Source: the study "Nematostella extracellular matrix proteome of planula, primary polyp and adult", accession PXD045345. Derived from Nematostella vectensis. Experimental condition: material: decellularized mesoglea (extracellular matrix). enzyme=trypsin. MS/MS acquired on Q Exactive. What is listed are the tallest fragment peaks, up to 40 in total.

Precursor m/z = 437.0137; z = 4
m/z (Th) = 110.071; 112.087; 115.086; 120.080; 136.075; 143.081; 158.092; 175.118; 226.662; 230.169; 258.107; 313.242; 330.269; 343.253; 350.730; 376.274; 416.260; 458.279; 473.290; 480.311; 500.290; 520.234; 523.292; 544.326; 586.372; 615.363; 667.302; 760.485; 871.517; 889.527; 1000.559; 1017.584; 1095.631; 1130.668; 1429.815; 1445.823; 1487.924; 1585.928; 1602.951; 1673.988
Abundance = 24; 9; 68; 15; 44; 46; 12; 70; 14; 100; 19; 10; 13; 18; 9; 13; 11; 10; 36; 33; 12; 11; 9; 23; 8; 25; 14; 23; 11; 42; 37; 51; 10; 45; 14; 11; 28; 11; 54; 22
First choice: AADK(tmt)LQELK(tmt)DR (confidence 0.99)
Modifications: a TMT 6/10/11-plex tag on K4 and a TMT 6/10/11-plex tag on K9; Calculated monoisotopic mass: 1744.0249 Da; Mass error: +0.5 ppm; Intensity explained: 73%; Bond coverage: 8 of 10; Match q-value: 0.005; Protein's organism: Nematostella vectensis; Precursor neutral mass: 1744.026 Da; Residues whose order the peaks leave open: L8-D10
Annotation: {"tag ion": 230.169, "y1": 175.118, "a2": 115.086, "y9": 1602.951, "y6": 1017.584, "b2": 143.081, "y7": 1130.668, "y5": 889.527, "y6-NH3": 1000.559, "DK(tmt) internal": 473.290, "y8": 1487.924, "b4": 615.363, "y4": 760.485, "ADK(tmt) internal": 544.326, "y10": 1673.988, "b3": 258.107, "y1-NH3": 158.092, "y6-H2O 2+": 500.290, "y9-NH3": 1585.928, "y5-H2O": 871.517, "imm R-NH3": 112.087, "DK(tmt)L internal": 586.372}